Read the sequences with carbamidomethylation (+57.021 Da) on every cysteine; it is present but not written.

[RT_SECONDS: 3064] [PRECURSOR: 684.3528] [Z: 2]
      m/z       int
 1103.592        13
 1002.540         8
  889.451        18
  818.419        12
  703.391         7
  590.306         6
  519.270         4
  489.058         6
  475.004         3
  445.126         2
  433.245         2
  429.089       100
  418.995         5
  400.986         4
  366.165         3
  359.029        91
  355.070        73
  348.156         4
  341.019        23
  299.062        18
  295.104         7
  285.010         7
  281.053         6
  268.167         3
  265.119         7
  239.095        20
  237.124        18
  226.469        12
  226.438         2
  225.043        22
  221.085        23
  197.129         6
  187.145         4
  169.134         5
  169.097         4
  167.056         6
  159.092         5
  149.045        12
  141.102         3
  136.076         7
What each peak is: 519.270 y4 | 590.306 y5 | 703.391 y6 | 818.419 y7 | 889.451 y8 | 1002.540 y9 | 1103.592 y10 | 265.119 b2 | 366.165 b3 | 348.156 b3-H2O | 237.124 a2 | 136.076 imm. Y | 159.092 imm. W
Peptide: TYTLADLASAWR - 0.99
Molecular formula: C62H94N16O19 | Calculated mass: 1366.6881 Da | Error: +2.1 ppm | Matched intensity: 19% | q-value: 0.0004 | Observed mass: 1366.691 Da | Residues the ladder does not order: T1-Y2, S9-R12

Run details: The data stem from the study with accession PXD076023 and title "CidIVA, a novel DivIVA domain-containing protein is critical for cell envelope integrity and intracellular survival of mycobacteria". The sample: organism: Mycobacterium smegmatis; material: cell lysate immunoprecipitate; treatment: anti-FLAG pull-down; time: 12 h growth. Digestion of the proteins employed trypsin. Run on orbitrap, fragmented with HCD.